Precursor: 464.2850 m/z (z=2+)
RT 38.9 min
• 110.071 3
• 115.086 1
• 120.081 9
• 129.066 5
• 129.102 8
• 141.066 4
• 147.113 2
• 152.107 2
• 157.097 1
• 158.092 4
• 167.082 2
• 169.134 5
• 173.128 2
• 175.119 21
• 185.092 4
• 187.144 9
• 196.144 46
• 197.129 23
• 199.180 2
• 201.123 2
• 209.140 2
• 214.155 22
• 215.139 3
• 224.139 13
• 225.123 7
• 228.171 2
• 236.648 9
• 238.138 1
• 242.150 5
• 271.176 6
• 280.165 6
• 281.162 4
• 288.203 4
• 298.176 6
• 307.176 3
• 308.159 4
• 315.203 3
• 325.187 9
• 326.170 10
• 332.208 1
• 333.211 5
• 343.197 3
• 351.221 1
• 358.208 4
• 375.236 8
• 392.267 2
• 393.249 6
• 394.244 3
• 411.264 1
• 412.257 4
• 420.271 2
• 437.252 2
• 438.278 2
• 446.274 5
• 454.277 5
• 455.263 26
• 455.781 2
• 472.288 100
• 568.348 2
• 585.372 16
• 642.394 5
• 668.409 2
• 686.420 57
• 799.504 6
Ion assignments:
157.097 → internal PS-CO
158.092 → y1-NH3
167.082 → internal PS-H2O
173.128 → internal SL-CO
175.119 → y1
185.092 → internal PS
187.144 → internal LT-CO
197.129 → internal LT-H2O
201.123 → internal SL
214.155 → a2
215.139 → internal LT
224.139 → b2-H2O
225.123 → b2-NH3
236.648 → y4++
242.150 → b2
271.176 → y2-NH3
280.165 → internal LPS-H2O
288.203 → y2
298.176 → internal LPS
315.203 → a3
325.187 → b3-H2O
326.170 → b3-NH3
343.197 → b3
358.208 → y3-NH3
375.236 → y3
454.277 → y4-H2O
455.263 → y4-NH3
472.288 → y4
568.348 → y5-NH3
585.372 → y5
668.409 → y6-H2O
686.420 → y6
799.504 → y7
Top candidate: QLTLPSLR
Confidence: firm, 99%
Modified residues: none
Chemical formula: C41H74N12O12
Precursor mass error: +0.6 ppm
Explained intensity: 74%
Bonds covered: 7 of 7

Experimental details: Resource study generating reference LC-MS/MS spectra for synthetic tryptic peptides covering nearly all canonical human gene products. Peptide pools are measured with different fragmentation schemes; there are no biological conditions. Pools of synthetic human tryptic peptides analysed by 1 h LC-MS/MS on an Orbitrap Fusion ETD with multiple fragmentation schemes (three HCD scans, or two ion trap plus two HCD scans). The data were collected using HCD fragmentation. No biological sample was used; the peptides were synthesised.